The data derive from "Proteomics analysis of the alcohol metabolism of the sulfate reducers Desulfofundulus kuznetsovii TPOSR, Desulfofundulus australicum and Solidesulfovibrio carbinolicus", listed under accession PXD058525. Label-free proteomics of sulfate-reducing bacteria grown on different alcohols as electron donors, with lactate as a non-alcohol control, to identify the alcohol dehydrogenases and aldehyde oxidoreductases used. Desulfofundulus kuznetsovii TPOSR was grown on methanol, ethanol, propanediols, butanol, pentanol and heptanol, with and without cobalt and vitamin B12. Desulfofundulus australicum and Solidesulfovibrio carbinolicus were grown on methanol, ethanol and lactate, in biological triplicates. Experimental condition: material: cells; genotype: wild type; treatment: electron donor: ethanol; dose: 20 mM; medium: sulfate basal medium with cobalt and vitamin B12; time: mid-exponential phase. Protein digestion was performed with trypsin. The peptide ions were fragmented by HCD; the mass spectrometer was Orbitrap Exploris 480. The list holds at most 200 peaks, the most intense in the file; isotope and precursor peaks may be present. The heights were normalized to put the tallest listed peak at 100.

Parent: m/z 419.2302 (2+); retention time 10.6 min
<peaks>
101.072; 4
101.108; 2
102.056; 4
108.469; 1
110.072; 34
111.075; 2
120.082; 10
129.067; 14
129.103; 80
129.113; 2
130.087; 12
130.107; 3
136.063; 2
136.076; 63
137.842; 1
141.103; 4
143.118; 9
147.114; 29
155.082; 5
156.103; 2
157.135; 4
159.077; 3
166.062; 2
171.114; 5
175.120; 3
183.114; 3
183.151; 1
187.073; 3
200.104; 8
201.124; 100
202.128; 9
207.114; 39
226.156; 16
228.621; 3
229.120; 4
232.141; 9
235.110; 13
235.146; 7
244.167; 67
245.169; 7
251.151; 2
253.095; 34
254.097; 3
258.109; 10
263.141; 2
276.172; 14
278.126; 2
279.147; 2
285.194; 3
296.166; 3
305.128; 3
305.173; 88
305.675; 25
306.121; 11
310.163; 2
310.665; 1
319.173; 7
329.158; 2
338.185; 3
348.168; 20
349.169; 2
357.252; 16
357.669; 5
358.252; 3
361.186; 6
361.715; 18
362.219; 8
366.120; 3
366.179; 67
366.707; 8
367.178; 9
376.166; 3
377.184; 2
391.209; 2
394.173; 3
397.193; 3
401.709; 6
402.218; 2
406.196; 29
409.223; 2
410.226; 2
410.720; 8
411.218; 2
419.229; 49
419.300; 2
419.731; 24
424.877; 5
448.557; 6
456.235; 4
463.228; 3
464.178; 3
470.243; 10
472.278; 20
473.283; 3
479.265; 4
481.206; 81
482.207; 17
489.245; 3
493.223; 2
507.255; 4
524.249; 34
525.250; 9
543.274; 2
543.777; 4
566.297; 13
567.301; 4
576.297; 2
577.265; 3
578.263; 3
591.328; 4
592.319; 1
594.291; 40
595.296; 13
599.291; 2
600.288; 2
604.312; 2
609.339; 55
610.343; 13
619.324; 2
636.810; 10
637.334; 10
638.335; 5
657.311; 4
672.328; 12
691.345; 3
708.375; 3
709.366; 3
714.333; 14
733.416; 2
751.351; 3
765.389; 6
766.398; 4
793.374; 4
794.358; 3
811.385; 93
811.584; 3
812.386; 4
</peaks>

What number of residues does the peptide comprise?
7 amino acid residues.

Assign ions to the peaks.
y1+ +K 147.114 | y2+ +P 244.167 | y3+ +I 357.252 | y4+ +D 472.278 | y5+ +H 609.339 | y5++ 305.173 | y6++ +I 361.715 | b2+ +DI 229.120 | b3+ +H 366.179 | b4+ +D 481.206 | b5+ +I 594.291 | b6+ +P 691.345 | y1-H2O+ 129.103 | y1-NH3+ 130.087 | y2-H2O+ 226.156 | y5-H2O+ 591.328 | y5-H2O++ 296.166 | b3-H2O+ 348.168 | a2+ 201.124 | a3+ 338.185 | a5+ 566.297 | prec-H2O++ 410.226 | prec-NH3++ 410.720 | prec++ 419.229 | internal-IH 251.151 | internal-HD 253.095 | internal-IHDI 479.265 | imm. K 101.108 | imm. H 110.072 | imm. H M+1 111.075 | y1-H2O+ M+1 130.107 | a2+ M+1 202.128 | y2+ M+1 245.169 | internal-HD M+1 254.097 | y5++ M+1 305.675 | b3-H2O+ M+1 349.169 | y3+ M+1 358.252 | y6++ M+1 362.219 | prec-NH3++ M+1 411.218 | prec++ M+1 419.731 | y4+ M+1 473.283 | b4+ M+1 482.207 | a5+ M+1 567.301 | b5+ M+1 595.296 | y5+ M+1 610.343

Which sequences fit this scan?
DIHDIPK
Probability correct: 0.99
Other contenders: -
Likely interfering peptide: AYVAGEFKPGGGSHSGR [z=4] - y1+ 175.120 | y2+ 232.141 | b2+ 235.110 | y3+ 319.173 | y4+ 456.235 | y6+ 600.288 | y7+ 657.311 | y8+ 714.333 | y9+ 811.385